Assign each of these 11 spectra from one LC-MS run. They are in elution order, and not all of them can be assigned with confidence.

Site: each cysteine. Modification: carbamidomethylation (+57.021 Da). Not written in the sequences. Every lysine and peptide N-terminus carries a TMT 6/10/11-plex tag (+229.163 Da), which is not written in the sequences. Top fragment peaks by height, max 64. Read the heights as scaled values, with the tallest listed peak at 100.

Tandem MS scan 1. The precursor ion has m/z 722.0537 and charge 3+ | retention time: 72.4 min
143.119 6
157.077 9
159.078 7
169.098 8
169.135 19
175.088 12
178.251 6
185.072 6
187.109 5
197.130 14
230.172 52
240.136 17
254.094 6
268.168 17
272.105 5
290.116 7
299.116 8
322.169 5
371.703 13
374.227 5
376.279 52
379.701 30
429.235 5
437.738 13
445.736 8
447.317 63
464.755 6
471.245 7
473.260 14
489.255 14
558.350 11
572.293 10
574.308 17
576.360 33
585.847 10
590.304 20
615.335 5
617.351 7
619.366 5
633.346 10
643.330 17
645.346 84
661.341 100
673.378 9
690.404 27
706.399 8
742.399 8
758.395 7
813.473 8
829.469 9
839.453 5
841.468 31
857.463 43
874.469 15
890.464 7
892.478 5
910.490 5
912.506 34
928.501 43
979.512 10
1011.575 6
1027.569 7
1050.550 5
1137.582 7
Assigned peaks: {"y(1)": 376.279, "y(2)": 447.317, "y(3)": 576.360, "y(4)": 690.404, "b(2)": 473.260, "b(3)": 574.308, "b(4)": 645.346, "b(5)": 742.399, "b(6)": 841.468, "b(7)": 912.506, "b(8)": 1011.575, "y(3)-H2O": 558.350, "y(4)-NH3": 673.378, "y(5)-H2O": 890.464, "y(5)-H2O^2": 445.736, "y(6)-H2O^2": 489.255, "a(4)": 617.351, "a(6)": 813.473, "int APV": 268.168, "intact tag": 230.172}
Top candidate: QDTAPVAVSASW[+31.9898]NEAK
ID confidence: 85%
Mods: dioxidation on W12 | Molecular formula: C88[13C]8H152N22[15N]2O32 | Mass error: +8.3 ppm | Explained intensity: 47% | Bond coverage: 11 of 15

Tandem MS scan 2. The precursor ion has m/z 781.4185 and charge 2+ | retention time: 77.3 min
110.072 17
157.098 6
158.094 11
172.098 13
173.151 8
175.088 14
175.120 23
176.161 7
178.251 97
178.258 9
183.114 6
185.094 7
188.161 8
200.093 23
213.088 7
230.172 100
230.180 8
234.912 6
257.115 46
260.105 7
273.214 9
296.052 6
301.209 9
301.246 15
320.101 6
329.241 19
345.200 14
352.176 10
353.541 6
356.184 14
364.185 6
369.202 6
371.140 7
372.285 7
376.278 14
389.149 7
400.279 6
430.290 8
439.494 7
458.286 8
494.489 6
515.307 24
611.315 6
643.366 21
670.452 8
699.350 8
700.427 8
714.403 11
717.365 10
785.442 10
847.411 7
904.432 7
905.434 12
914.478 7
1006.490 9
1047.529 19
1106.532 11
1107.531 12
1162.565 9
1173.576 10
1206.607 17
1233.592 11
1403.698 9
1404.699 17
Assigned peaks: {"y(1)": 175.120, "y(9)": 1047.529, "y(10)": 1162.565, "y(11)": 1233.592, "b(1)": 329.241, "b(2)": 400.279, "b(3)": 515.307, "b(4)": 643.366, "b(5)": 714.403, "b(6)": 785.442, "b(7)": 914.478, "b(9)": 1173.576, "y(1)-NH3": 158.094, "a(1)": 301.246, "a(2)": 372.285, "int EW[+15.9949]G-H2O": 371.140, "int EW[+15.9949]G": 389.149, "intact tag": 230.172}
Top candidate: VADQAAEW[+15.9949]GITR
ID confidence: 70%

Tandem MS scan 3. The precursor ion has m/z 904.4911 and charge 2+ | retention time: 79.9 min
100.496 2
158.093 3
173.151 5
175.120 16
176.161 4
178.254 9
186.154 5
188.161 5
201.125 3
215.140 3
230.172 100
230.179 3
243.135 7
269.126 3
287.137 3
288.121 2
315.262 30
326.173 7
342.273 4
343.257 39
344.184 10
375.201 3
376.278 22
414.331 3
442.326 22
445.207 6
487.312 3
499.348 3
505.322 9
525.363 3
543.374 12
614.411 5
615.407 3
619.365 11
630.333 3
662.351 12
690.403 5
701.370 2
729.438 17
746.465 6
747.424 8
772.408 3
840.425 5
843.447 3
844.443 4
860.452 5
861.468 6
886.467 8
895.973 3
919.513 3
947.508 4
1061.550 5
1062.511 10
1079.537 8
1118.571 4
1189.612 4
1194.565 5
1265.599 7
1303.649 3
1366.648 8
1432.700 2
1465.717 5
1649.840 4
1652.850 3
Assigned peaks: {"y(1)": 376.278, "y(2)": 505.322, "y(3)": 619.365, "y(4)": 690.403, "y(5)": 747.424, "y(6)": 861.468, "y(7)": 1079.537, "y(8)": 1194.565, "y(9)": 1265.599, "y(10)": 1366.648, "y(11)": 1465.717, "b(1)": 343.257, "b(2)": 442.326, "b(3)": 543.374, "b(4)": 614.411, "b(5)": 729.438, "b(6)": 947.508, "b(7)": 1061.550, "b(8)": 1118.571, "b(9)": 1189.612, "b(10)": 1303.649, "b(11)": 1432.700, "y(2)-H2O": 487.312, "y(6)-NH3": 844.443, "y(7)-NH3": 1062.511, "b(3)-H2O": 525.363, "a(1)": 315.262, "a(2)": 414.331, "a(6)": 919.513, "precursor-NH3^2": 895.973, "int VT": 201.125, "int TAD": 288.121, "intact tag": 230.172}
Top candidate: IVTADW[+31.9898]NGANEK
ID confidence: 90%
Mods: dioxidation on W6 | Molecular formula: C73[13C]8H128N18[15N]2O26 | Mass error: +8.8 ppm | Explained intensity: 70% | Bond coverage: 11 of 11

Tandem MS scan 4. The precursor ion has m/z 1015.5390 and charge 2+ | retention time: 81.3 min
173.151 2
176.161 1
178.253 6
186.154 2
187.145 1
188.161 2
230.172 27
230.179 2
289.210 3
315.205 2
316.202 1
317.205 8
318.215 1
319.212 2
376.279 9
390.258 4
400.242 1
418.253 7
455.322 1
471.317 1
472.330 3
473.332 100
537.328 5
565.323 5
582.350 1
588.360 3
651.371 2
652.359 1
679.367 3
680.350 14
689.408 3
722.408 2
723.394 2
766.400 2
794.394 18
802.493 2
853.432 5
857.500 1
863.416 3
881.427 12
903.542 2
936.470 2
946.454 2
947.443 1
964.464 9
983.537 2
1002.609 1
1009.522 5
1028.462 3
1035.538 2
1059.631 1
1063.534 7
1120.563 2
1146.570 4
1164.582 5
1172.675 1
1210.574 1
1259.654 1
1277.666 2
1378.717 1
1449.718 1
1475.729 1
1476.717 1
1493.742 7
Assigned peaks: {"y(1)": 376.279, "y(2)": 473.332, "y(3)": 588.360, "y(4)": 689.408, "y(5)": 802.493, "y(6)": 903.542, "y(7)": 1002.609, "b(1)": 317.205, "b(2)": 418.253, "b(3)": 565.323, "b(4)": 680.350, "b(5)": 794.394, "b(6)": 881.427, "b(7)": 1028.462, "y(2)-H2O": 455.322, "y(9)-CH4SO": 1172.675, "b(2)-H2O": 400.242, "b(6)-H2O": 863.416, "b(7)-CH4SO": 964.464, "b(8)-CH4SO": 1063.534, "b(9)-CH4SO": 1164.582, "b(9)-H2O": 1210.574, "b(10)-CH4SO": 1277.666, "b(11)-CH4SO": 1378.717, "b(12)-CH4SO": 1493.742, "a(1)": 289.210, "a(2)": 390.258, "a(3)": 537.328, "a(4)": 652.359, "a(5)": 766.400, "a(6)": 853.432, "precursor-CH4SO^2": 983.537, "intact tag": 230.172}
Top candidate: STFN[+0.9840]NSM[+15.9949]VTITDPK
ID confidence: 65%
Not ruled out: STFNN[+0.9840]SM[+15.9949]VTITDPK, 35%
The site of the modification is ambiguous.

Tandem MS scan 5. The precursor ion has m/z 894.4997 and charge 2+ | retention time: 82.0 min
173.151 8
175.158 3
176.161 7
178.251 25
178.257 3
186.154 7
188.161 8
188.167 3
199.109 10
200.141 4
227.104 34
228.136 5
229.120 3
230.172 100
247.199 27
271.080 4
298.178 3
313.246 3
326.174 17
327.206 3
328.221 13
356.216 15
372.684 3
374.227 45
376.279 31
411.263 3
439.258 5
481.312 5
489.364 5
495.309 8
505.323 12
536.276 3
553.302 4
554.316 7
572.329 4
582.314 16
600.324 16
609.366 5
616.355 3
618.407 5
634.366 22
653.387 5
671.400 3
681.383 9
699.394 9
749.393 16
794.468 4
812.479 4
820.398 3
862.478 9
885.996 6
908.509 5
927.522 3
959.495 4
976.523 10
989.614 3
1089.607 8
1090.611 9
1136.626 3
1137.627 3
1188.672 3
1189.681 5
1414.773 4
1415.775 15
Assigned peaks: none
Top candidate: not identified

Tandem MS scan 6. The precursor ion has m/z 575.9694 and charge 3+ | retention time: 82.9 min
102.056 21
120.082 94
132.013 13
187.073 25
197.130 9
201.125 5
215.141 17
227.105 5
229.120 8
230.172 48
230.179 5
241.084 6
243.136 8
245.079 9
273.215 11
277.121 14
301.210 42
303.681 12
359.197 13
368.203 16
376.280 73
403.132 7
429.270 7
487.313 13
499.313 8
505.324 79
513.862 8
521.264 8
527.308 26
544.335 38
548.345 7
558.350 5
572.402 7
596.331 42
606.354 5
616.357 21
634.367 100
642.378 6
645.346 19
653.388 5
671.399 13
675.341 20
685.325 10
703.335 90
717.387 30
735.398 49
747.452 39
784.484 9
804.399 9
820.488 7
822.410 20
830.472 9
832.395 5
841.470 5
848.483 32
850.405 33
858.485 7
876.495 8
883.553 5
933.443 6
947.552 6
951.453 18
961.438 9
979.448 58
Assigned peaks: {"y(1)": 376.280, "y(2)": 505.324, "y(3)": 634.367, "y(4)": 747.452, "y(5)": 876.495, "b(1)": 301.210, "b(4)": 703.335, "b(5)": 850.405, "b(6)": 979.448, "y(2)-H2O": 487.313, "y(3)-H2O": 616.357, "y(5)-H2O": 858.485, "b(4)-H2O": 685.325, "b(5)-H2O": 832.395, "b(6)-H2O": 961.438, "a(1)": 273.215, "a(4)": 675.341, "a(5)": 822.410, "a(6)": 951.453, "int EI-CO": 215.141, "int EI": 243.136, "int FE": 277.121, "int P[+15.9949]EC": 403.132, "imm(E)": 102.056, "imm(F)": 120.082, "intact tag": 230.172}
Top candidate: AP[+15.9949]ECFEIEEK
ID confidence: 75%

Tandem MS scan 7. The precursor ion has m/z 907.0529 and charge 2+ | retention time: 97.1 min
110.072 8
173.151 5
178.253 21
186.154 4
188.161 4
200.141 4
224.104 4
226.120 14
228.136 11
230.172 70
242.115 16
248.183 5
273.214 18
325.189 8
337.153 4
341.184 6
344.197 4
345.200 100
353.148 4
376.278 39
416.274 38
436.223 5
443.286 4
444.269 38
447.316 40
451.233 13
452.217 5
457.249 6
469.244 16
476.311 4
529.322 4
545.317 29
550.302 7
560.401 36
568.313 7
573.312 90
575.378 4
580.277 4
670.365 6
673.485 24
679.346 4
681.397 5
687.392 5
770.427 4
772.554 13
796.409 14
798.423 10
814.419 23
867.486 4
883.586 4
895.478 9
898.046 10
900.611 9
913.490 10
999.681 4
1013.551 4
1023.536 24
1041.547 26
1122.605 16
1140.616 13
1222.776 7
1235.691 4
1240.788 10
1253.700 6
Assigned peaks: {"y(1)": 376.278, "y(2)": 447.316, "y(3)": 560.401, "y(4)": 673.485, "y(5)": 772.554, "y(6)": 900.611, "y(7)": 999.681, "y(9)": 1240.788, "b(1)": 345.200, "b(2)": 444.269, "b(3)": 573.312, "b(5)": 814.419, "b(6)": 913.490, "b(7)": 1041.547, "b(8)": 1140.616, "b(9)": 1253.700, "y(6)-NH3": 883.586, "b(5)-H2O": 796.409, "b(6)-H2O": 895.478, "b(7)-H2O": 1023.536, "b(8)-H2O": 1122.605, "b(9)-H2O": 1235.691, "a(2)": 416.274, "a(3)": 545.317, "a(7)": 1013.551, "precursor-H2O^2": 898.046, "int QV-CO": 200.141, "int QV": 228.136, "int P[+15.9949]Q": 242.115, "int P[+15.9949]QV": 341.184, "int P[+15.9949]QVQ": 469.244, "int P[+15.9949]QVQV": 568.313, "int P[+15.9949]QVQVI": 681.397, "intact tag": 230.172}
Top candidate: DVEP[+15.9949]QVQVILAK
ID confidence: 50%

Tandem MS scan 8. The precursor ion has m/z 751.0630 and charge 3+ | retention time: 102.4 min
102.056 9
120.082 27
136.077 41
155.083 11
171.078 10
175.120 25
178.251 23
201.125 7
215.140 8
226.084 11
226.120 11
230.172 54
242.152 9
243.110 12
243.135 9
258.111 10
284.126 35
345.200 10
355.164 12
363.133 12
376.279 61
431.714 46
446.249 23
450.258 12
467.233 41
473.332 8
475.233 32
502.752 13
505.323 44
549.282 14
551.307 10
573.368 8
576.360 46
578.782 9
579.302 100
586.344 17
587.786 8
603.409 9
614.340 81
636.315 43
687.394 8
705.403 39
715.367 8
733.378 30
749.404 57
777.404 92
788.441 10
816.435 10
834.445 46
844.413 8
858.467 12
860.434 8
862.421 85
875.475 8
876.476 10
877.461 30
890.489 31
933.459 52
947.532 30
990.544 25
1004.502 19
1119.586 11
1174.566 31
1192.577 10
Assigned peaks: {"y(1)": 175.120, "y(4)": 549.282, "y(5)": 636.315, "y(6)": 749.404, "y(7)": 877.461, "y(8)": 990.544, "y(9)": 1119.586, "b(1)": 345.200, "b(2)": 446.249, "b(4)": 614.340, "b(5)": 777.404, "b(6)": 890.489, "y(3)-NH3": 475.233, "y(7)-NH3": 860.434, "a(4)": 586.344, "int SGW[+31.9898]": 363.133, "imm(E)": 102.056, "imm(Y)": 136.077, "intact tag": 230.172}
Top candidate: DTPAYLNQELQISGW[+31.9898]VR
ID confidence: 85%
Mods: dioxidation on W15 | Molecular formula: C97[13C]4H156N25[15N]O32 | Mass error: +8.4 ppm | Explained intensity: 37% | Bond coverage: 12 of 16

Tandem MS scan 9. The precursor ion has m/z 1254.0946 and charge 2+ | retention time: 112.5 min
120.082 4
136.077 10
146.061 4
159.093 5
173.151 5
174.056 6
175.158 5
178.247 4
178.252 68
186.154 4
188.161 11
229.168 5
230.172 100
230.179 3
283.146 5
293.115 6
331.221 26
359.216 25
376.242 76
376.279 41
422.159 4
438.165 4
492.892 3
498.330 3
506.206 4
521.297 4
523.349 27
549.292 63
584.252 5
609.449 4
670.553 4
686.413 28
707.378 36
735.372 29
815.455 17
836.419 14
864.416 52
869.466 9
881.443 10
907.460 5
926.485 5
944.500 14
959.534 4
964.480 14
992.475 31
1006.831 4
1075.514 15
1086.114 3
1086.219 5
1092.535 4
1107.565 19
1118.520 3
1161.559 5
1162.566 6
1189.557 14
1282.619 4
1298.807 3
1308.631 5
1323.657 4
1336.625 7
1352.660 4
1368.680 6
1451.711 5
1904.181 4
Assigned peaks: {"y(1)": 376.279, "y(2)": 523.349, "y(3)": 686.413, "y(4)": 815.455, "y(5)": 944.500, "y(6)": 1107.565, "y(8)": 1368.680, "b(1)": 359.216, "b(2)": 549.292, "b(3)": 735.372, "b(4)": 864.416, "b(5)": 992.475, "y(5)-H2O": 926.485, "y(9)-CH4SO": 1451.711, "b(6)-CH4SO": 1075.514, "b(7)-CH4SO": 1189.557, "b(8)-CH4SO": 1336.625, "a(1)": 331.221, "a(2)": 521.297, "a(3)": 707.378, "a(4)": 836.419, "a(5)": 964.480, "int YE": 293.115, "int YEE": 422.159, "int W[+3.9949]WE": 506.206, "imm(F)": 120.082, "imm(Y)": 136.077, "imm(W)": 159.093, "intact tag": 230.172}
Top candidate: EW[+3.9949]WEQM[+15.9949]NFYEEYFK
ID confidence: 90%
Mods: oxidation to kynurenine on W2 and oxidation on M6 | Molecular formula: C113[13C]8H161N21[15N]2O33S | Mass error: +7.6 ppm | Explained intensity: 68% | Bond coverage: 12 of 13

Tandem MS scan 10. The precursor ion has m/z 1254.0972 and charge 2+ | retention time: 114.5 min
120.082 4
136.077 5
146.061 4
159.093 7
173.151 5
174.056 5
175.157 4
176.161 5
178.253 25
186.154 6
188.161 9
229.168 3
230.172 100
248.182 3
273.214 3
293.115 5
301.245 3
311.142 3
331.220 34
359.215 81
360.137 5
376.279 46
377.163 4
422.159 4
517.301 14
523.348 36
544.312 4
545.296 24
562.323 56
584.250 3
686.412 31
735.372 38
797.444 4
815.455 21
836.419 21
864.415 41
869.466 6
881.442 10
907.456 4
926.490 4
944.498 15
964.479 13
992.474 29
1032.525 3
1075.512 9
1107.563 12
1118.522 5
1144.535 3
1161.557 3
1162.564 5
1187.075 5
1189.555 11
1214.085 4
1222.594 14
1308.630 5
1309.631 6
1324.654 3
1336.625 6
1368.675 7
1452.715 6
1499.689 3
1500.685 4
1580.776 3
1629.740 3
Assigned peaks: {"y(1)": 376.279, "y(2)": 523.348, "y(3)": 686.412, "y(4)": 815.455, "y(5)": 944.498, "y(6)": 1107.563, "y(8)": 1368.675, "b(1)": 359.215, "b(2)": 545.296, "b(3)": 735.372, "b(4)": 864.415, "b(5)": 992.474, "y(4)-H2O": 797.444, "y(5)-H2O": 926.490, "b(6)-CH4SO": 1075.512, "b(7)-CH4SO": 1189.555, "b(8)-CH4SO": 1336.625, "b(9)-CH4SO": 1499.689, "a(1)": 331.220, "a(2)": 517.301, "a(4)": 836.419, "a(5)": 964.479, "int YE": 293.115, "int FY": 311.142, "int WW[+3.9949]": 377.163, "int YEE": 422.159, "imm(F)": 120.082, "imm(Y)": 136.077, "imm(W)": 159.093, "intact tag": 230.172, "b(9)-CH4SO 13C": 1500.685}
Top candidate: EWW[+3.9949]EQM[+15.9949]NFYEEYFK
ID confidence: 90%
Mods: oxidation to kynurenine on W3 and oxidation on M6 | Molecular formula: C113[13C]8H161N21[15N]2O33S | Mass error: +9.6 ppm | Explained intensity: 74% | Bond coverage: 12 of 13

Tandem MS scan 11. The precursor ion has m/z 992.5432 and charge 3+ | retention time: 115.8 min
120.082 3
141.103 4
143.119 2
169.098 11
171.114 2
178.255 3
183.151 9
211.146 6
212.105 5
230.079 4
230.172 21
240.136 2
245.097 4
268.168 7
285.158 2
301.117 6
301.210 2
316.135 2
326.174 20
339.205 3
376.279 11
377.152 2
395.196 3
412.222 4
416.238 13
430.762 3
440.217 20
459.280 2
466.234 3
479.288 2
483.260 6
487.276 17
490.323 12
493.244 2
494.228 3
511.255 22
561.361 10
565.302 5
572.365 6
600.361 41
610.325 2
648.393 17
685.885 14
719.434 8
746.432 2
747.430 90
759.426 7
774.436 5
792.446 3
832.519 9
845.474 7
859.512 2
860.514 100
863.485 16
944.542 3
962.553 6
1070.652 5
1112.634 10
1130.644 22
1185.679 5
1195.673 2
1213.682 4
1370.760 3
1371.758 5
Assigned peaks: none
Top candidate: unidentified

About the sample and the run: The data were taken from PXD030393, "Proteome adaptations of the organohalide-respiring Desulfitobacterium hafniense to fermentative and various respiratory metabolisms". The sample comes from Desulfitobacterium hafniense DCB-2. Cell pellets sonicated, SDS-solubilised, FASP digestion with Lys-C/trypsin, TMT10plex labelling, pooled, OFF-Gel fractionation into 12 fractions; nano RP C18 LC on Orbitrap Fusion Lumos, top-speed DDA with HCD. The sample: strain: DCB-2; material: cells; extract: OFF-Gel peptide fraction; fraction: 01. The protein sample was treated with trypsin for digestion. Acquisition: HCD on Orbitrap Fusion Lumos.